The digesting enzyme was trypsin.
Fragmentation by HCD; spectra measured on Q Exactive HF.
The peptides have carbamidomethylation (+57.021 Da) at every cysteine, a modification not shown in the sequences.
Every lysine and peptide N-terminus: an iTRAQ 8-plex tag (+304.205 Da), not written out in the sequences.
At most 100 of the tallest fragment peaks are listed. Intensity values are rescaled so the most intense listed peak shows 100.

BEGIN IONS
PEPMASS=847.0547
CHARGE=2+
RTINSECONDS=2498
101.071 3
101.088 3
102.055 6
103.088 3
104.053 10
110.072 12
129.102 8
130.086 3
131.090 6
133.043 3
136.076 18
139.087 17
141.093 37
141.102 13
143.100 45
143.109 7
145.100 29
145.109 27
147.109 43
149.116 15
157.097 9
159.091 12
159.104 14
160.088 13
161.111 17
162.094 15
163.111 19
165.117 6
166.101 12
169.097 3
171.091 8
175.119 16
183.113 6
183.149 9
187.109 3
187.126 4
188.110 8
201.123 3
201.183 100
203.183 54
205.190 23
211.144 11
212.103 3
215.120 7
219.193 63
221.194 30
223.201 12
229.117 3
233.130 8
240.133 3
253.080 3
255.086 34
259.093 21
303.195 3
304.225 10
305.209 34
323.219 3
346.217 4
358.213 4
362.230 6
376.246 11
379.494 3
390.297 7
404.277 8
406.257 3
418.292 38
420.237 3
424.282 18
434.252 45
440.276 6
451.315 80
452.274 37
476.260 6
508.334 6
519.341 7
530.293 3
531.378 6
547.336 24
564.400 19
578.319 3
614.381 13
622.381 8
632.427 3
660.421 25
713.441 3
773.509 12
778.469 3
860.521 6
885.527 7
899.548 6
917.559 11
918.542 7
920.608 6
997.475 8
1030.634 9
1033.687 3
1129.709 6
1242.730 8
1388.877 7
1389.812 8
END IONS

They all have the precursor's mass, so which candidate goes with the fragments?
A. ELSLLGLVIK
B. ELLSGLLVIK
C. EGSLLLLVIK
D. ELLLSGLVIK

Option D, ELLLSGLVIK. b and y ion matches: 7 for A, 9 for B, 7 for C and 11 for D.

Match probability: 99%
Peak annotations: 451.315 (y1); 564.400 (y2); 920.608 (y6); 1033.687 (y7); 434.252 (b1); 547.336 (b2); 660.421 (b3); 773.509 (b4); 917.559 (b6); 1030.634 (b7); 1129.709 (b8); 899.548 (b6-H2O); 406.257 (a1); 519.341 (a2); 632.427 (a3); 102.055 (imm(E)); 305.209 (cleaved tag)